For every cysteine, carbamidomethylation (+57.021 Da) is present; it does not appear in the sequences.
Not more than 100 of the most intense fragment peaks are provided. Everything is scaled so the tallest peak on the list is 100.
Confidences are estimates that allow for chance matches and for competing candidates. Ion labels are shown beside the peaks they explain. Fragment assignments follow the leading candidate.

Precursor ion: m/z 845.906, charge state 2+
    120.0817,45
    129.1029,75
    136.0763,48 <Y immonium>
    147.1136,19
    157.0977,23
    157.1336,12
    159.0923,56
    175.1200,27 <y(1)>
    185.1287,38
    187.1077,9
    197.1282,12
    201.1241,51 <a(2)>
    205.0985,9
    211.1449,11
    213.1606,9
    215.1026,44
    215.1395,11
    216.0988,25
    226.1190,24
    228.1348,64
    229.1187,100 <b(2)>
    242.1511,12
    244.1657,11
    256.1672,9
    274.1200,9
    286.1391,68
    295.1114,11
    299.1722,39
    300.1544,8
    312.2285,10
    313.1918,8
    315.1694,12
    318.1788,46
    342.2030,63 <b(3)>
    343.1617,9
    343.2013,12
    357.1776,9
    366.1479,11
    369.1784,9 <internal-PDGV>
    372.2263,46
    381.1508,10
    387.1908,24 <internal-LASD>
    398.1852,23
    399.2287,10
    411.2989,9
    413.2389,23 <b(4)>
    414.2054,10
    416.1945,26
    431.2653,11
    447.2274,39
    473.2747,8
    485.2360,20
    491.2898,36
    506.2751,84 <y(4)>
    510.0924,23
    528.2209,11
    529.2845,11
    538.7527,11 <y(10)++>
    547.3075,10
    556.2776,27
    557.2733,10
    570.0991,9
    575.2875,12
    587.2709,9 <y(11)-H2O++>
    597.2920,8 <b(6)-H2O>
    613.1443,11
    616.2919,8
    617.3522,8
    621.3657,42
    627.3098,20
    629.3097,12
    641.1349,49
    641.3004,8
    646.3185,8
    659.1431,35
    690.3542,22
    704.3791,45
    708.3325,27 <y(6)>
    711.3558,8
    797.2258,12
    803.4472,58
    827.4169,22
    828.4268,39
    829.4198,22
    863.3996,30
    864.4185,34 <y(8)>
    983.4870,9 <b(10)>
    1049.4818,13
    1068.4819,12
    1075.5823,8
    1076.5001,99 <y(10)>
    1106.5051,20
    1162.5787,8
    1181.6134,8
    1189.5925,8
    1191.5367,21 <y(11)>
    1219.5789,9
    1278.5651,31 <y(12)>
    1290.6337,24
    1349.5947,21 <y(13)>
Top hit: DLLASDPDGVSDPYAR
Probability: 0.99
Modified residues: none | Chemical formula: C72H111N19O28 | Monoisotopic mass: 1689.7846 Da | Explained intensity: 29% | Bonds covered: 9 of 15

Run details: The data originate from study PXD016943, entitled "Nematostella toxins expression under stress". The sample was taken from Nematostella vectensis. Sample conditions: material: whole polyps (3 females pooled); strain: North Carolina population; treatment: control (20 °C, normal conditions). Digestion: trypsin. Fragmentation by HCD; spectra measured on Q Exactive.